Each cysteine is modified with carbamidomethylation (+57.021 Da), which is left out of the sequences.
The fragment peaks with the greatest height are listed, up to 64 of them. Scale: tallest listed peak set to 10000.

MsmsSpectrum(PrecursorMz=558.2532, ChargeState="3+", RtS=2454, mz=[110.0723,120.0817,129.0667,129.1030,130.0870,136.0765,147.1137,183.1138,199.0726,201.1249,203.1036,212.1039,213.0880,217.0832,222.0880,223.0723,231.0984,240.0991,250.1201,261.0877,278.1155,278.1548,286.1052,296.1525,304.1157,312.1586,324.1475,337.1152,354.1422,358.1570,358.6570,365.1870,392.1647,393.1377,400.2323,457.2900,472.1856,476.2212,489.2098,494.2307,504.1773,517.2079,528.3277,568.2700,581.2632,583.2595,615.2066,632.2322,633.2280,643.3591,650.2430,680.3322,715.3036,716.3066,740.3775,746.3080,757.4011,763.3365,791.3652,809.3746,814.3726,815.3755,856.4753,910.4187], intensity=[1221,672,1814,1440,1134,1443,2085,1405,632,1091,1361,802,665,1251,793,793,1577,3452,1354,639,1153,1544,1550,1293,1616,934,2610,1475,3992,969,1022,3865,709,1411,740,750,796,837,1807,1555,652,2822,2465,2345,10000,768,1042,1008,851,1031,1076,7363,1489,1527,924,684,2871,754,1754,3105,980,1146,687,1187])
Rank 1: EQNYDLTEVSESMK (prob. 0.99)
Elemental formula: C69H109N17O29S
Precursor mass error: +4.8 ppm
Protein: Protein ecdysoneless homolog (ECD, O95905)
Location: 445-458
Precursor neutral mass: 1671.738 Da
Stretches of unproven order: E1-D5
Identified fragments: 129.10 [y1-H2O] | 130.09 [y1-NH3] | 136.08 [imm(Y)] | 147.11 [y1] | 199.07 [int. SE-H2O] | 203.10 [int. TE-CO] | 213.09 [int. TE-H2O] | 217.08 [int. SE] | 231.10 [int. TE] | 240.10 [b2-H2O] | 250.12 [int. NY-CO] | 278.12 [int. NY] | 278.15 [y2] | 286.11 [int. SES-H2O] | 304.12 [int. SES] | 354.14 [b3-H2O] | 365.19 [y3] | 476.22 [y4-H2O] | 494.23 [y4] | 517.21 [b4-H2O] | 581.26 [y5] | 632.23 [b5-H2O] | 650.24 [b5] | 680.33 [y6] | 746.31 [b6-NH3] | 763.34 [b6] | 791.37 [y7-H2O] | 809.37 [y7] | 910.42 [y8]

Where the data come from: In terms of species, the sample is from Homo sapiens. The peptides come from proteins digested with trypsin. Fragmentation used: HCD.